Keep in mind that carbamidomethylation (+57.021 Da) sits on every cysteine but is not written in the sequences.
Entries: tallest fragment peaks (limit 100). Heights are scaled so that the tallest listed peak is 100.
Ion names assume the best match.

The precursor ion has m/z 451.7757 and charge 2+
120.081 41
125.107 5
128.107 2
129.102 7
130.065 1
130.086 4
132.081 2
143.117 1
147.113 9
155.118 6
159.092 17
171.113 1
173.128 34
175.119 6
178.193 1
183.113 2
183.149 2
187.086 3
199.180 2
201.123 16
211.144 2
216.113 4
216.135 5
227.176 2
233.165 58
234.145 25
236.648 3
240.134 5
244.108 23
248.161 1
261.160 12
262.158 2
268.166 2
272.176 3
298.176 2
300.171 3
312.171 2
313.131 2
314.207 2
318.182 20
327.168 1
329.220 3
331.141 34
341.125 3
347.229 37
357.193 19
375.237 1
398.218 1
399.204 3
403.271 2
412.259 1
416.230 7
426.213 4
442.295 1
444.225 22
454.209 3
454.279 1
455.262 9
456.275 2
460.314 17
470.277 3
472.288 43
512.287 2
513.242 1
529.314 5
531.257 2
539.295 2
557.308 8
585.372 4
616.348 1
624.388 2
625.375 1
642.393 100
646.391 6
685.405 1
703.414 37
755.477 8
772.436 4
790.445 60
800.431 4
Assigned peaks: {"642.393": "y6", "233.165": "a2", "472.288": "y4", "120.081": "imm. F", "318.182": "b3", "261.160": "b2", "455.262": "y4-NH3", "755.477": "y7", "175.119": "y1", "585.372": "y5", "300.171": "b3-H2O", "236.648": "y4^2", "268.166": "internal GLP", "298.176": "internal PLS", "624.388": "y6-H2O", "454.279": "y4-H2O", "375.237": "y3"}
Peptide call: FIGLPLSR
ID confidence: 99%
Modifications: none
Molecular formula: C43H71N11O10
Calculated monoisotopic mass: 901.5385 Da
Mass error: -1.9 ppm
Share of listed intensity explained: 39%
Species: Homo sapiens
Stretches of unproven order: L6-S7

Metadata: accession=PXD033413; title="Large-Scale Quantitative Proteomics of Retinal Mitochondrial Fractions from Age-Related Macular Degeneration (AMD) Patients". Sampled organism(s): Homo sapiens. Sample details: material: retinal pigment epithelium, organelle-enriched fraction; clinical group: early AMD (Minnesota Grading System stage 2). Protein digestion was performed with trypsin. Recorded on Orbitrap Fusion Lumos.